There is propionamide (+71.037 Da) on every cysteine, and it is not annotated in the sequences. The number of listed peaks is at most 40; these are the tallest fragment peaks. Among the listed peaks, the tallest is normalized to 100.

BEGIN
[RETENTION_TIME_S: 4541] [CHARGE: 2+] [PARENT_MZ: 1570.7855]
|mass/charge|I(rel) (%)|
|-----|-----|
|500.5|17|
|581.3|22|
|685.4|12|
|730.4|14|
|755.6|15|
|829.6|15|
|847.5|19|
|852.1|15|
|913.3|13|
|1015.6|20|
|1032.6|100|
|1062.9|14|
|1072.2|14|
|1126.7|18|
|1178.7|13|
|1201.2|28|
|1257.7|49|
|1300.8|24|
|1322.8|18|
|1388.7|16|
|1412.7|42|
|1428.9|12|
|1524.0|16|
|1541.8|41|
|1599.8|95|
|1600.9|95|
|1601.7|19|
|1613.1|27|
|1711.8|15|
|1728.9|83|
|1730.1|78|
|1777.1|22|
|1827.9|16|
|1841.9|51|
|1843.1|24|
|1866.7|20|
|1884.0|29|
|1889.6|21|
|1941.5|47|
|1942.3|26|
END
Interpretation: AEEIAYGQGLPAVIEPNMPMIDAIVEDVR
How sure: highly likely, 90%
Runners-up: nothing close
Mods: none
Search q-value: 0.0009
Peak annotations: 730.4 y6; 1257.7 y11; 1388.7 y12 +M; 1599.8 y14 +PN; 1728.9 y15 +E; 1841.9 y16 +I; 1032.6 b10; 1412.7 b14; 1541.8 b15 +E; 1884.0 b18 +PNM; 1711.8 y15-NH3; 1015.6 b10-NH3; 1600.9 y14 M+1; 1730.1 y15 M+1; 1843.1 y16 M+1

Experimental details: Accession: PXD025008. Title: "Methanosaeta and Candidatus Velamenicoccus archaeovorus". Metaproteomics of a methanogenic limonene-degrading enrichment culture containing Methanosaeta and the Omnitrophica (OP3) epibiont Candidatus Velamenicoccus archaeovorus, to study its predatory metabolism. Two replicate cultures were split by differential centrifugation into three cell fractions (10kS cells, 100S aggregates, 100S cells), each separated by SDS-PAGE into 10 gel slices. Experimental condition: run type: fraction series; organism: Methanosaeta and Candidatus Velamenicoccus archaeovorus (enrichment culture); material: cells; medium: methanogenic medium with limonene as carbon source; fraction: gel slice 10. Digestion: trypsin. The instrument was LTQ Orbitrap Velos, and the fragmentation method was CID. Fragment tolerance: 0.5 m/z.